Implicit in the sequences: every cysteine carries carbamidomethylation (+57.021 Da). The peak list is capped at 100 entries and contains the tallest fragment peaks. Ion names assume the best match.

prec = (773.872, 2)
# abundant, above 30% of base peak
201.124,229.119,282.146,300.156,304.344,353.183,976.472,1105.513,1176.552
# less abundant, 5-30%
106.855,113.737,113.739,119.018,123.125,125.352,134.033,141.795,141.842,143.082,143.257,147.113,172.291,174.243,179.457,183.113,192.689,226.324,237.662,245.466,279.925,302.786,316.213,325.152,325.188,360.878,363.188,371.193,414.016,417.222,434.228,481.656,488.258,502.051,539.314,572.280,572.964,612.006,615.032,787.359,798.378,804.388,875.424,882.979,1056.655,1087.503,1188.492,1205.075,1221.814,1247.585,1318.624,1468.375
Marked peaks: 147.113 (y1 +K), 363.188 (y3 +SE), 434.228 (y4 +A), 804.388 (y7 +QQN), 875.424 (y8 +A), 976.472 (y9 +T), 1105.513 (y10 +E), 1176.552 (y11 +A), 1247.585 (y12 +A), 1318.624 (y13 +A), 229.119 (b2 +EV), 300.156 (b3 +A), 371.193 (b4 +A), 787.359 (y7-NH3), 1087.503 (y10-H2O), 282.146 (b3-H2O), 353.183 (b4-H2O), 201.124 (a2), 143.082 (int. AA)
Suggested sequence: EVAAAETAQQNASEK
Posterior probability: 0.99
PTMs: none; Matched intensity: 56%; Backbone bonds with an ion: 10 of 14; Observed mass: 1545.729 Da

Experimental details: The digestion used trypsin. Instrument of acquisition: Q Exactive.